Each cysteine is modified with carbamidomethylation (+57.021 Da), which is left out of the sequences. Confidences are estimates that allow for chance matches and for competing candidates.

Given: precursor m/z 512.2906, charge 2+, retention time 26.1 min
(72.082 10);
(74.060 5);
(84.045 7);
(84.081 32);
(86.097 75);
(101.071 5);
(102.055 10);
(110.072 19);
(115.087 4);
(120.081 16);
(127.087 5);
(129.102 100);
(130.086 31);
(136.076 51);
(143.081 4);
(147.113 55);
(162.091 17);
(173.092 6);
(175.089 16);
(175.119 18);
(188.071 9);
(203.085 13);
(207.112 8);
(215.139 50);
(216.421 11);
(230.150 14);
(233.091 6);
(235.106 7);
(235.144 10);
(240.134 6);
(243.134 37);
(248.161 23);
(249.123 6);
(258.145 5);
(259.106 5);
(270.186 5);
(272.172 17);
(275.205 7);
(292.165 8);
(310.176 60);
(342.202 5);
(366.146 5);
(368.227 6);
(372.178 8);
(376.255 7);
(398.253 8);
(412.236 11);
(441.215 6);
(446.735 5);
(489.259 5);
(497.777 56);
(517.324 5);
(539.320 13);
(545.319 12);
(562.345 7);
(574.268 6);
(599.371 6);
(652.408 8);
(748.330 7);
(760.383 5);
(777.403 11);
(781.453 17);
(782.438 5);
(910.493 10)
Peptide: LEELYTKK
Estimated probability: 99%
Could also be: none found
Mods: none
Formula: C47H78N10O15
Bonds covered: 7 of 7
Protein's organism: Mus musculus
Fragment annotation: immonium T = 74.060; immonium E-H2O = 84.045; immonium K-NH3 = 84.081; immonium L/I = 86.097; immonium E = 102.055; y1-H2O = 129.102; y1-NH3 = 130.086; immonium Y = 136.076; y1 = 147.113; a2 = 215.139; b2 = 243.134; y2 = 275.205; b3 = 372.178; y3 = 376.255; y7-H2O++ = 446.735; y4 = 539.320; y5 = 652.408; y6 = 781.453; y7 = 910.493

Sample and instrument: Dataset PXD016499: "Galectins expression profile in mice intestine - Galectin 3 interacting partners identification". Sample species: Mus musculus. The study asks whether glycolipid- and galectin-driven (GL-Lect) endocytosis operates in mouse intestinal enterocytes. Galectins in jejunum enterocyte lysates were enriched with lactose beads and identified by MS. His-tagged galectin-3 bound to jejunum (versus PBS alone) was pulled down with Ni-NTA to identify its binding partners. Experimental condition: strain: C57BL/6; material: jejunum enterocytes. Enzyme used for proteolysis: trypsin. Fragmentation technique: HCD.